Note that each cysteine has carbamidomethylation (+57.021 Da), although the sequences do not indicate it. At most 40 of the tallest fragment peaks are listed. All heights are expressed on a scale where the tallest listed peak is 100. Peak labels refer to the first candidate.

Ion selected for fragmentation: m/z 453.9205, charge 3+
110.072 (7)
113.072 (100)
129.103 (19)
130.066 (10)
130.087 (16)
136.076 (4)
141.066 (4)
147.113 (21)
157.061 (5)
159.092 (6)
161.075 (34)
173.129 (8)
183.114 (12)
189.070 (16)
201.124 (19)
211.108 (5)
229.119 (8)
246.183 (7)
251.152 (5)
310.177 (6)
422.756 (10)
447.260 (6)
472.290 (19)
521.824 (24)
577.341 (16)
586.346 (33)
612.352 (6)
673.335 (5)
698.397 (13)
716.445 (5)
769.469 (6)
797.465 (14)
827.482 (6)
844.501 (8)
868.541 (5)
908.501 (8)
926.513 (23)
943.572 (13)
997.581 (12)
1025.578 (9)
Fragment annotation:
* 147.113 = y(1)
* 246.183 = y(2)
* 447.260 = y(4)
* 716.445 = y(6)
* 844.501 = y(7)
* 422.756 = y(7)++
* 943.572 = y(8)
* 472.290 = y(8)++
* 521.824 = y(9)++
* 586.346 = y(10)++
* 189.070 = b(2)
* 129.103 = y(1)-H2O
* 130.087 = y(1)-NH3
* 827.482 = y(7)-NH3
* 577.341 = y(10)-H2O++
* 161.075 = a(2)
* 173.129 = internal IS-CO
* 183.114 = internal IS-H2O
* 201.124 = internal IS
* 211.108 = internal EV-H2O
* 229.119 = internal EV
ID: GMEVVQRISNVK (0.99)
Molecular formula: C57H102N18O18S
Precursor error: +4.1 ppm
Share of listed intensity explained: 55%
From protein: Peptidylprolyl isomerase domain and WD repeat-containing protein 1 (PPWD1, Q96BP3)
Location: 615-626
Neutral mass: 1358.740 Da
Order taken from the database: G1-M2, R7-I8, S9-N10

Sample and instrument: Organism of origin: Homo sapiens. The sample was digested using trypsin. Fragmentation method: HCD.